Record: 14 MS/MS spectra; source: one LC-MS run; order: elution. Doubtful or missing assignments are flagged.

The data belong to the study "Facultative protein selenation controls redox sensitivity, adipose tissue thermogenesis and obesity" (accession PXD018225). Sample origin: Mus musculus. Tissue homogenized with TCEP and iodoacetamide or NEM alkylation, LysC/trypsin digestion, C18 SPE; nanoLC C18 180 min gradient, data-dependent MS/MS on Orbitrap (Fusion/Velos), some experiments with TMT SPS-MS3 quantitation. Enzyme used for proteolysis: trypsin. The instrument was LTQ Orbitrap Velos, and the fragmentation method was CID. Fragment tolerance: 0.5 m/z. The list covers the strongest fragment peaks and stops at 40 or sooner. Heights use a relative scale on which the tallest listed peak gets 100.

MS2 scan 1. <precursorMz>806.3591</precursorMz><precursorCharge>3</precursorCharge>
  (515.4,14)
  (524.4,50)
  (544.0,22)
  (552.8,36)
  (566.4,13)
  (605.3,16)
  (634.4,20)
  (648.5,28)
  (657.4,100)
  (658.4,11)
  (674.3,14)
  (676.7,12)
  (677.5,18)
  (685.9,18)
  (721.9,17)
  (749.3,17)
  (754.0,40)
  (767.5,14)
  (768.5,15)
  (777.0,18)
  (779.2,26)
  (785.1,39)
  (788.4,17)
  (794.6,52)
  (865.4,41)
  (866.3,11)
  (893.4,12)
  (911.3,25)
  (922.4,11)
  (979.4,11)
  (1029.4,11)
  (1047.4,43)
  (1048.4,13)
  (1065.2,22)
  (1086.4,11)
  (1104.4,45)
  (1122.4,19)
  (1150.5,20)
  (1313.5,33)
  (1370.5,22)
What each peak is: 749.3 y9 | 893.4 y11 | 1047.4 y13 | 524.4 y13^2+ | 1104.4 y14 | 552.8 y14^2+ | 634.4 y15^2+ | 777.0 y19^2+ | 605.3 b4 | 865.4 b6 | 922.4 b7 | 979.4 b8 | 1150.5 b10 | 1313.5 b11 | 657.4 b11^2+ | 1370.5 b12 | 685.9 b12^2+ | 1065.2 b22^2+ | 515.4 y13-H2O^2+ | 1086.4 y14-H2O | 676.7 b12-H2O^2+ | 754.0 b14-H2O^2+ | 674.3 y8-H2O or a5 | 1029.4 y13-H2O or y24-NH3^2+ | 866.3 b6 isotope | 1048.4 y13 isotope
Ranked matches:
* (+229.16)-NM(+15.99)GGPYGGGNYGPGGSGGS(-18.01)GGYGGR (20%)
* (+229.16)-NM(+15.99)GGPYGGGNYGPGGS(-18.01)GGSGGYGGR (15%)
* other (65%)
Observed mass: 2416.055 Da

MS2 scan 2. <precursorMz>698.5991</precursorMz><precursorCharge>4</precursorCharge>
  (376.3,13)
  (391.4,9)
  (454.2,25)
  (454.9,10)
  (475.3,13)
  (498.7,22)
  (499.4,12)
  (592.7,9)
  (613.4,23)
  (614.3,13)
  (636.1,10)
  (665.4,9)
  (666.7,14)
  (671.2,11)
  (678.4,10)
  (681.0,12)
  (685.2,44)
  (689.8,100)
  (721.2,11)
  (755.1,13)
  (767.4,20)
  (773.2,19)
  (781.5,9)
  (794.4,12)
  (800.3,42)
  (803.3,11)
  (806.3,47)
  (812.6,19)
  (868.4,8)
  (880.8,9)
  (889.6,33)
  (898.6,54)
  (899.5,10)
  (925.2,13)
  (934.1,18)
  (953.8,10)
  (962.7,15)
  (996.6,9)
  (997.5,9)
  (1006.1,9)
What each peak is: 376.3 y1 | 475.3 y2 | 898.6 y16^2+ | 934.1 y17^2+ | 962.7 y18^2+ | 1006.1 y19^2+ | 613.4 b4 | 781.5 b6 | 868.4 b7 | 996.6 b9 | 889.6 y16-H2O^2+
Ranked matches:
* (+229.16)-APNTPASGAN(-17.03)GDGSMSQTQSGSTVK(+229.16) (20%)
* (+229.16)-APNTPASGANGDGSMSQ(-17.03)TQSGSTVK(+229.16) (5%)
* (+229.16)-APNTPASGANGDGSMSQTQ(-17.03)SGSTVK(+229.16) (5%)
* other (70%)
Observed mass: 2790.367 Da

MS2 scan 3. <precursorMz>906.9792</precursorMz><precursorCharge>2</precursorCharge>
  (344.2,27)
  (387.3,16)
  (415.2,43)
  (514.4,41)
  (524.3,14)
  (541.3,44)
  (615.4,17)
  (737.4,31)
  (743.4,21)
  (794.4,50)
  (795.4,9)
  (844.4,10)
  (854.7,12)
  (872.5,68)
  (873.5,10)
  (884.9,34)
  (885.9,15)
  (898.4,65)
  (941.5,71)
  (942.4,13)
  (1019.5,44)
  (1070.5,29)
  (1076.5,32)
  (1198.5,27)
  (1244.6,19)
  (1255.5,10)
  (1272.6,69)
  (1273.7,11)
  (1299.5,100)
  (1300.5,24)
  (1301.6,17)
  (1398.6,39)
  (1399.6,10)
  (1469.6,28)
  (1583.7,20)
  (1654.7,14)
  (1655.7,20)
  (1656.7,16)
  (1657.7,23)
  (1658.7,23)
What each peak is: 541.3 y5 | 737.4 y7 | 794.4 y8 | 941.5 y9 | 1070.5 y10 | 1198.5 y11 | 1299.5 y12 | 1398.6 y13 | 1469.6 y14 | 344.2 b1 | 415.2 b2 | 514.4 b3 | 615.4 b4 | 743.4 b5 | 872.5 b6 | 1019.5 b7 | 1076.5 b8 | 1272.6 b10 | 524.3 y5-NH3 | 387.3 a2 | 844.4 a6 | 1244.6 a10 | 795.4 y8 isotope | 873.5 b6 isotope | 942.4 y9 isotope | 1273.7 b10 isotope | 1300.5 y12 isotope | 1399.6 y13 isotope
Ranked matches:
* (+229.16)-NAVTQEFGPVPD(-18.01)TAR (50%)
* (+229.16)-NAVTQEFGPVPDT(-18.01)AR (35%)
* other (15%)
Protein's organism: Mus musculus
Observed mass: 1811.944 Da

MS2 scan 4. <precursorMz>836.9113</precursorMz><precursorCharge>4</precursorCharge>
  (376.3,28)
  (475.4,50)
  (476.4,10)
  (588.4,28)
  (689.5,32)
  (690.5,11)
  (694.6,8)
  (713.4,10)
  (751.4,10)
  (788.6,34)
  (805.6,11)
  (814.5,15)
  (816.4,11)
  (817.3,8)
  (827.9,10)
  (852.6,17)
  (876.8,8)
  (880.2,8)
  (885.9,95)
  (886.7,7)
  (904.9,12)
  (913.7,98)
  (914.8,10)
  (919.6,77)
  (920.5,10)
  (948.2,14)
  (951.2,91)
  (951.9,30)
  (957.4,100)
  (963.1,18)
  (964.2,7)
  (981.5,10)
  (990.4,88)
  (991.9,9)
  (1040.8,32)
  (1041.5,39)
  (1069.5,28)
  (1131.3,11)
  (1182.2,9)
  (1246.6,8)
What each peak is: 376.3 y1 | 475.4 y2 | 588.4 y3 | 689.5 y4 | 852.6 y5 | 963.1 b14^2+ | 991.9 b15^2+ | 1040.8 b16^2+ | 694.6 b16^3+ | 1069.5 b17^2+ | 713.4 b17^3+ | 1182.2 b19^2+ | 788.6 b19^3+ | 1246.6 b20^2+ | 885.9 b21^3+ | 919.6 b22^3+ | 957.4 b23^3+ | 990.4 b24^3+ | 981.5 y6 or y23^3+ | 476.4 y2 isotope | 690.5 y4 isotope
Ranked matches:
* (+229.16)-DGQPC(+125.05)MDHDRQTGEGVGPQEYTLVK(+229.16) picked at isotope +1 (90%)
Explained intensity: 63%
Protein's organism: Mus musculus
Observed mass: 3343.616 Da (M+1 peak)

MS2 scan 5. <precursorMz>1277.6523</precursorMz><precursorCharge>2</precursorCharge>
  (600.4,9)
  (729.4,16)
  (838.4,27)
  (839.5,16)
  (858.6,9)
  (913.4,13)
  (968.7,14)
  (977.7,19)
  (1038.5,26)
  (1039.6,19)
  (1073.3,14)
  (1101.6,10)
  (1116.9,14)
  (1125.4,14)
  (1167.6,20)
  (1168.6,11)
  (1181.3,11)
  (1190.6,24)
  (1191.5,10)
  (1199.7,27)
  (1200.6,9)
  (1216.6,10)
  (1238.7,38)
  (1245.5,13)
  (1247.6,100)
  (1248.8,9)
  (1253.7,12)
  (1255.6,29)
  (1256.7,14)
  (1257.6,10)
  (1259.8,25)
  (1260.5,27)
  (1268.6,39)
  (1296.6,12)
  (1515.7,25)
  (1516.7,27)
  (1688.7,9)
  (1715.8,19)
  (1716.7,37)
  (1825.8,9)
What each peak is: 838.4 y7 | 1038.5 y9 | 1167.6 y10 | 1296.6 y11 | 913.4 y15^2+ | 977.7 y16^2+ | 600.4 b3 | 729.4 b4 | 1101.6 b7 | 1257.6 b8 | 1515.7 b10 | 1715.8 b12 | 858.6 b12^2+ | 839.5 y7 isotope | 1039.6 y9 isotope | 1168.6 y10 isotope | 1516.7 b10 isotope
Ranked matches:
* (+229.16)-LQEEMLQREEAESTLQSFR picked at isotope +1 (98%)
Explained intensity: 36%
Protein's organism: Mus musculus
Observed mass: 2553.290 Da (M+1 peak)

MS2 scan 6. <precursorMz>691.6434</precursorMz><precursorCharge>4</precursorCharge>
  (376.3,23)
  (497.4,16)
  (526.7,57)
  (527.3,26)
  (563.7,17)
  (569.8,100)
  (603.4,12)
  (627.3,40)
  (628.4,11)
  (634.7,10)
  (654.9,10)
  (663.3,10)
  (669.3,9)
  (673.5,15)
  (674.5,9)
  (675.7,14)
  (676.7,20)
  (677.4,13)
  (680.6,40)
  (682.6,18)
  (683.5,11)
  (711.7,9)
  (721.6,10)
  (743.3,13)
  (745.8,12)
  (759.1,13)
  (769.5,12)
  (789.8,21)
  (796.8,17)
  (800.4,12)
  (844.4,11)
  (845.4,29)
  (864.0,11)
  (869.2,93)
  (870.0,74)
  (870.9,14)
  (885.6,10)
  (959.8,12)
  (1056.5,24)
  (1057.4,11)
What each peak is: 376.3 y1 | 789.8 y9^2+ | 526.7 y9^3+ | 569.8 y10^3+ | 743.3 b4 | 844.4 b5 | 1056.5 b7 | 885.6 b13^2+ | 1057.4 b7 isotope
Ranked matches:
* (+229.16)-C(+125.05)ATITPDEARVEEFK(+229.16)LK(+229.16) picked at isotope +1 (99%)
Explained intensity: 30%
Protein's organism: Mus musculus
Observed mass: 2762.544 Da (M+1 peak)

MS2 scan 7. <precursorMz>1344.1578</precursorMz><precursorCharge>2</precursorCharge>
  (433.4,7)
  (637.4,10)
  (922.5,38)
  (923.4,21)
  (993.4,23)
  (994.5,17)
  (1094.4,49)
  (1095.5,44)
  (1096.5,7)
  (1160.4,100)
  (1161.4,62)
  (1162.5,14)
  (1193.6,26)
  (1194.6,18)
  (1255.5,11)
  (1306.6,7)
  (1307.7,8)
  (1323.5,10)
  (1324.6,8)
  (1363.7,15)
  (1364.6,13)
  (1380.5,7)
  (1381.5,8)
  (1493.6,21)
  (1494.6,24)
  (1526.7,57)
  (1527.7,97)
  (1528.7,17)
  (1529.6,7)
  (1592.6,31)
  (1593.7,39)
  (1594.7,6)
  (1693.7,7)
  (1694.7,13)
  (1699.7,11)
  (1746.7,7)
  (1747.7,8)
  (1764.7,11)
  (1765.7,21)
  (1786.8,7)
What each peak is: 433.4 y2 | 637.4 y4 | 922.5 y6 | 993.4 y7 | 1094.4 y8 | 1306.6 y10 | 1363.7 y11 | 1526.7 y12 | 1160.4 b14 | 1323.5 b15 | 1380.5 b16 | 1493.6 b17 | 1592.6 b18 | 1693.7 b19 | 1764.7 b20 | 1746.7 b20-H2O | 1747.7 b20-NH3 | 1193.6 y9 or y25^2+ | 923.4 y6 isotope | 994.5 y7 isotope | 1161.4 b14 isotope | 1324.6 b15 isotope | 1364.6 y11 isotope | 1494.6 b17 isotope
Ranked matches:
* (+229.16)-AGGGGGGGGGSSGDYGLVTAGC(+125.05)GFGK(+229.16) picked at isotope +1 (90%)
Explained intensity: 64%
Protein's organism: Mus musculus
Observed mass: 2686.301 Da (M+1 peak)

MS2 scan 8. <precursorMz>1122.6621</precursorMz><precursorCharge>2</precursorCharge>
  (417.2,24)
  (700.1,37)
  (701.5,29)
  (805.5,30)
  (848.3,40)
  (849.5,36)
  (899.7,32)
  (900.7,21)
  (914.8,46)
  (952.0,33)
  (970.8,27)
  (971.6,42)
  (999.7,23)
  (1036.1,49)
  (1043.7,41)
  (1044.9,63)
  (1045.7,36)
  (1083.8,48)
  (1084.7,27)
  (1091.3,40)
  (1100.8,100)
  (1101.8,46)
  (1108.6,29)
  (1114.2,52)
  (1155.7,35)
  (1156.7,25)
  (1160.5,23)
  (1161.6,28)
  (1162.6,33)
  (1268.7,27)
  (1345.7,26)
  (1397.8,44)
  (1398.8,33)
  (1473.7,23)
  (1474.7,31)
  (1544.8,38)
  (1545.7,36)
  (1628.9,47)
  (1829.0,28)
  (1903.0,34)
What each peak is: 417.2 y3 | 1160.5 y10 | 1473.7 y13 | 1544.8 y14 | 971.6 b5 | 1084.7 b6 | 1155.7 b7 | 1268.7 b8 | 1397.8 b9 | 914.8 b13^2+ | 805.5 b11-H2O^2+ | 1156.7 b7 isotope | 1398.8 b9 isotope | 1545.7 y14 isotope
Ranked matches:
* (+229.16)-LK(+229.16)AQ(+0.98)ALAIETEAELER (70%)
* other (30%)
Observed mass: 2243.310 Da

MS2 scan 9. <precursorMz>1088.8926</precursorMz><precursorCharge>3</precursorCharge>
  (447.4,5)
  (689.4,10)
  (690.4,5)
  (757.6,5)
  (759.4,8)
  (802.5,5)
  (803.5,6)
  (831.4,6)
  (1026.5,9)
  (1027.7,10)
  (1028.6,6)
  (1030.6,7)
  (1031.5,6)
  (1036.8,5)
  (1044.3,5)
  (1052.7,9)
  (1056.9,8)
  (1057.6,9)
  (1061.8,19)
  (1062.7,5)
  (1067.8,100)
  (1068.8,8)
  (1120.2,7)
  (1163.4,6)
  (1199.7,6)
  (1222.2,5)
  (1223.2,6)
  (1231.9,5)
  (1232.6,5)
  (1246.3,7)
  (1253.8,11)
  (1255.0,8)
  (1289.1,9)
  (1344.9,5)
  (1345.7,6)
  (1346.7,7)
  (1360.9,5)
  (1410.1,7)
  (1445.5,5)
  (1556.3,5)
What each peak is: 447.4 y2 | 689.4 y4 | 802.5 y5 | 1026.5 y7 | 759.4 b5 | 1030.6 b7 | 1027.7 b16^2+ | 1163.4 b19^2+ | 1231.9 b20^2+ | 1344.9 b22^2+ | 690.4 y4 isotope | 1031.5 b7 isotope
Ranked matches:
* (+229.16)-LSDVDRDGM(+15.99)LDDEEFALASHLIEAK(+229.16) picked at isotope +1 (25%)
* (+229.16)-LSDVDR(+0.98)DGM(+15.99)LDDEEFALASHLIEAK(+229.16) (10%)
* other (65%)
Observed mass: 3263.656 Da (M+1 peak)

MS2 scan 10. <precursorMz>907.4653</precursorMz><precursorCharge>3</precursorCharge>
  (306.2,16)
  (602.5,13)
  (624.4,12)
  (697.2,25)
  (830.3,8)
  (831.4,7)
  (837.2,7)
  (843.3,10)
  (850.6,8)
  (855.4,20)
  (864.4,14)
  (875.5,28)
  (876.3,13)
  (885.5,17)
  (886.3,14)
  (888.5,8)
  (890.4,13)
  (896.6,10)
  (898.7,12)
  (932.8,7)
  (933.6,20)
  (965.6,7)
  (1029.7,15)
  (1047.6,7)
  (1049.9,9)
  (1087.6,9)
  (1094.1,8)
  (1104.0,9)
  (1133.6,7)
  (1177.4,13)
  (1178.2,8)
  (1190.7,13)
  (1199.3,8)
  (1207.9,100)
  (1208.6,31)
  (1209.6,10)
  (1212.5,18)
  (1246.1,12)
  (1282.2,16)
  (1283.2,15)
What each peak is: 306.2 y2 | 697.2 y9^2+ | 932.8 y12^2+ | 1104.0 y15^2+ | 1177.4 y16^2+ | 855.4 b5 | 1212.5 b7 | 1029.7 b12^2+ | 1207.9 b15^2+ | 843.3 b9^2+ or b16-H2O^3+
Ranked matches:
* (+229.16)-HFILDEC(+125.05)DK(+229.16)MLEQLDMR picked at isotope +1 (90%)
* (+229.16)-HFILDEC(+125.05)DK(+229.16)MLEQ(+0.98)LDMR (5%)
Explained intensity: 39%
Protein's organism: Mus musculus
Observed mass: 2719.374 Da (M+1 peak)

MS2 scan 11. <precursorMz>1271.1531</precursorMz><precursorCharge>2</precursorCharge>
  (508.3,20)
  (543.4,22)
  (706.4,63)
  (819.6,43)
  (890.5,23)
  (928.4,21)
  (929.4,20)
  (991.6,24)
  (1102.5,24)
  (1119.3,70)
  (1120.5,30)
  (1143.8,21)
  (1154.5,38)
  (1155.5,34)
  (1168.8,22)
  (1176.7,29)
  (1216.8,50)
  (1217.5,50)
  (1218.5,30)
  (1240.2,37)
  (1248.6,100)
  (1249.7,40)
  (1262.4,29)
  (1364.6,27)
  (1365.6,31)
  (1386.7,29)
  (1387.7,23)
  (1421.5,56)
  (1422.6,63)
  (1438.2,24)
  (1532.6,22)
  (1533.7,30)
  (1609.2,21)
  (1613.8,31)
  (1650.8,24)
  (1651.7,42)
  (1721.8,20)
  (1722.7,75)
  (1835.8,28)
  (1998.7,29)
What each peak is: 508.3 y3 | 928.4 y7 | 1154.5 y9 | 1364.6 y11 | 1421.5 y12 | 1650.8 y14 | 1721.8 y15 | 543.4 b3 | 706.4 b4 | 819.6 b5 | 890.5 b6 | 991.6 b7 | 1119.3 b8 | 1176.7 b9 | 1386.7 b11 | 1532.6 y13-NH3 | 1102.5 b8-NH3 | 1120.5 b8 isotope | 1155.5 y9 isotope | 1387.7 b11 isotope
Ranked matches:
* (+229.16)-QNAYIATQGPLPETFGDFWR picked at isotope +1 (98%)
Explained intensity: 45%
Protein's organism: Mus musculus
Observed mass: 2540.292 Da (M+1 peak)

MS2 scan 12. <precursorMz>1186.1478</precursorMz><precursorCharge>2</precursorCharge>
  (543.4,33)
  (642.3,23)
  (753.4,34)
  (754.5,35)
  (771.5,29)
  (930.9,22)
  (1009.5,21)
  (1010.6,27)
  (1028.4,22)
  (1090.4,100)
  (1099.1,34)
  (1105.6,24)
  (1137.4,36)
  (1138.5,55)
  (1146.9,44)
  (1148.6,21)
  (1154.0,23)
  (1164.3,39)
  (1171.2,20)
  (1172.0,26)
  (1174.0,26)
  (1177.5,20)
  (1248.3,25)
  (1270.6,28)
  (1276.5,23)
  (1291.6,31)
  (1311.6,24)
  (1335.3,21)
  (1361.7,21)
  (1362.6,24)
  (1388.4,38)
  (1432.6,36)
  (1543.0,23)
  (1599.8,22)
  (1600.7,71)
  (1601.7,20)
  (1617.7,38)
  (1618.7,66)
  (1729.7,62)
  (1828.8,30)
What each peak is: 753.4 y7 | 1009.5 y10 | 1137.4 y12 | 1599.8 y15 | 642.3 b4 | 771.5 b5 | 1361.7 b10 | 1432.6 b11 | 1617.7 b13 | 1600.7 b13-NH3 | 543.4 b3 or y5 | 1177.5 parent-NH3^2+ | 1601.7 b13-NH3 isotope
Ranked matches:
* (+229.16)-ISIVESC(+125.05)FGAAGQPLTIPGR picked at isotope +1 (85%)
* other (15%)
Explained intensity: 31%
Protein's organism: Mus musculus
Observed mass: 2370.281 Da (M+1 peak)

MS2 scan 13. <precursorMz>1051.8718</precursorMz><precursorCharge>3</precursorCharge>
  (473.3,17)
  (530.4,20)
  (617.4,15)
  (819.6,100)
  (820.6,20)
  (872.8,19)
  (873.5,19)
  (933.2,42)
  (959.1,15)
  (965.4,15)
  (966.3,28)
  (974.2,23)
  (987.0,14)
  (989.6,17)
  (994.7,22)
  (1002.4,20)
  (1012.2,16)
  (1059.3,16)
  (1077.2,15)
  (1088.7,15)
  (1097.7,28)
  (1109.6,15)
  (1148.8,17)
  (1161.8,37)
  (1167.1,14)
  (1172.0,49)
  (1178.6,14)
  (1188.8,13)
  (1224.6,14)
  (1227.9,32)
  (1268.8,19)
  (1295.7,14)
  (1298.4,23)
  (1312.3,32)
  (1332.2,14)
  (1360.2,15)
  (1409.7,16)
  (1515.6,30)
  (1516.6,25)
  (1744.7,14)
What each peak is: 473.3 y2 | 530.4 y3 | 617.4 y4 | 1148.8 y9 | 1188.8 b8 | 872.8 b13^2+ | 1268.8 b20^2+ | 1312.3 b21^2+ | 974.2 y16-H2O^2+
Ranked matches:
* (+229.16)-C(+125.05)ELSSSVQTDINLPYLTMDASGPK(+229.16) picked at isotope +1 (60%)
* other (40%)
Observed mass: 3152.594 Da (M+1 peak)

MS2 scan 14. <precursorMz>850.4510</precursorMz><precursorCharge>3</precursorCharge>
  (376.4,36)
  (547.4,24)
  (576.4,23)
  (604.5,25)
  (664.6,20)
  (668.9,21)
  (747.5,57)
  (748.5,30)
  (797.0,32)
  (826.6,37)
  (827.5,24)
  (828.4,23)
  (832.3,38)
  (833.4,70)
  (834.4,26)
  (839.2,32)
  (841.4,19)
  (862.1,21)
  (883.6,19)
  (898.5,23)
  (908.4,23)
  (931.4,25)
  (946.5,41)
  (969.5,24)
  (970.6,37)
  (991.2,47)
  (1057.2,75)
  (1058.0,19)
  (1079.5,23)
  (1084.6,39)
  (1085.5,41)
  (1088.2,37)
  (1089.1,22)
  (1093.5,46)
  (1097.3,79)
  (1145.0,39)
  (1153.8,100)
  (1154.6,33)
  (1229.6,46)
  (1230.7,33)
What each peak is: 898.5 y8 | 969.5 y9 | 1084.6 y10 | 747.5 b5 | 946.5 b7 | 1093.5 b8 | 547.4 b8^2+ | 826.6 b14^2+ | 862.1 b15^2+ | 1088.2 b19^2+ | 1145.0 b20^2+ | 1079.5 b19-H2O^2+ or b19-NH3^2+ | 748.5 b5 isotope
Ranked matches:
* (+229.16)-EVAAFAQFGSDLDAAT(-18.01)QQLLSR (20%)
* (+229.16)-EVAAFAQFGSDLDAATQQLLS(-18.01)R (15%)
* other (65%)
Observed mass: 2548.331 Da